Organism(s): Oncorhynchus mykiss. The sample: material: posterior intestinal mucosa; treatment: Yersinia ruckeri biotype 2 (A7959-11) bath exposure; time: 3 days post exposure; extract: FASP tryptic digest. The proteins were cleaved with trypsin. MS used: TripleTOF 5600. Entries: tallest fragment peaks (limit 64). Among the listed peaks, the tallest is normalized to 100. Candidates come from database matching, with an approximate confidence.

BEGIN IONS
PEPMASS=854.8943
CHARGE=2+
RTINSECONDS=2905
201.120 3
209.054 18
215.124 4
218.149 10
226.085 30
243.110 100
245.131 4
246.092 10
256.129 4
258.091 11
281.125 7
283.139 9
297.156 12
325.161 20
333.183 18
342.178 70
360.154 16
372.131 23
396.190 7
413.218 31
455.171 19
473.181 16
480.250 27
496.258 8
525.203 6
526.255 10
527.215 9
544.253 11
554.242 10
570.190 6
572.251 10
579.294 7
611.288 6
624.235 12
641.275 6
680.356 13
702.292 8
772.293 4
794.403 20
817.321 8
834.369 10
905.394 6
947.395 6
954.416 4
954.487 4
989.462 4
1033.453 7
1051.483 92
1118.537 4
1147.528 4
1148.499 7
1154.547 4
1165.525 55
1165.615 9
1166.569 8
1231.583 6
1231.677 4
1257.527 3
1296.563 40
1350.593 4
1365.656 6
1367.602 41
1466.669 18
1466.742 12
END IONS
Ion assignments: 218.149 -> y2 +AK; 480.250 -> y4 +FD; 680.356 -> y6 +TV; 794.403 -> y7 +N; 1051.483 -> y9 +PC[+57.0215]; 1165.525 -> y10 +N; 1296.563 -> y11 +M; 1367.602 -> y12 +A; 1466.669 -> y13 +V; 243.110 -> b2 +NQ; 342.178 -> b3 +V; 413.218 -> b4 +A; 544.253 -> b5 +M; 201.120 -> y2-NH3; 1147.528 -> y10-H2O; 1148.499 -> y10-NH3; 1350.593 -> y12-NH3; 226.085 -> b2-NH3; 396.190 -> b4-NH3; 641.275 -> b6-NH3; 246.092 -> int(MN); 258.091 -> int(PC[+57.0215]); 372.131 -> int(NPC[+57.0215]); 473.181 -> int(PC[+57.0215]NT); 572.251 -> int(PC[+57.0215]NTV)
Plausible peptides:
1) NQVAMNPC[+57.0215]NTVFDAK (0.99)
Mods: carbamidomethylation on C8
Chemical formula: C71H113N21O24S2
Error: +1.9 ppm
Share of listed intensity explained: 67%
Bonds covered: 9 of 14
Order not shown by the fragments: N1-Q2, P7-C8, T10-V11, F12-D13, A14-K15